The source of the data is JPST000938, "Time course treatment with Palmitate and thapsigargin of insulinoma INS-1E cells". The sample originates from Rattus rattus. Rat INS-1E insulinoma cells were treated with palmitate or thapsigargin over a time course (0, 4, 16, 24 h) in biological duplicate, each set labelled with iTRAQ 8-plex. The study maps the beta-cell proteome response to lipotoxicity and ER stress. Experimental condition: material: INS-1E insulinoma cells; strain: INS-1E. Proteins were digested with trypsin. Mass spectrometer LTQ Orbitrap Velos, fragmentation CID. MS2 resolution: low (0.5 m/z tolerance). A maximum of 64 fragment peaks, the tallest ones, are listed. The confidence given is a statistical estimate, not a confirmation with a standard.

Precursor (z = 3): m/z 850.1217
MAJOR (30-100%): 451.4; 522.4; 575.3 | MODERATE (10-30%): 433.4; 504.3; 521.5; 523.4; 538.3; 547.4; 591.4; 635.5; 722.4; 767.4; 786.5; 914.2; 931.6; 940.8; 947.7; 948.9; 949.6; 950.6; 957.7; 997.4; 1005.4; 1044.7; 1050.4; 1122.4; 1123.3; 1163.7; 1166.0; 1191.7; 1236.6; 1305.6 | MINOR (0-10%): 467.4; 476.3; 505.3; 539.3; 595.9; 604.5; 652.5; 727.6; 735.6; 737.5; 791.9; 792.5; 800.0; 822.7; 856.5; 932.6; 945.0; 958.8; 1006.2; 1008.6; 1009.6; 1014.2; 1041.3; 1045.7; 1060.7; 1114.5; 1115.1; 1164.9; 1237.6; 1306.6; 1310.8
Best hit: (itraq8)-QAAP(ox)C(cam)VLFFDELDSIAK(itraq8) (0.35)
Ion assignments: [(433.4, "b1 or y1-H2O"), (451.4, "y1"), (476.3, "a2"), (504.3, "b2"), (505.3, "b2 13C"), (522.4, "y2"), (523.4, "y2 13C"), (547.4, "a3"), (575.3, "b3"), (604.5, "b8^2"), (635.5, "y3"), (722.4, "y4"), (735.6, "b10^2"), (792.5, "y11-H2O^2"), (800.0, "b11^2"), (856.5, "b12^2"), (914.2, "b13^2"), (950.6, "y6"), (957.7, "b14^2"), (1060.7, "b7")]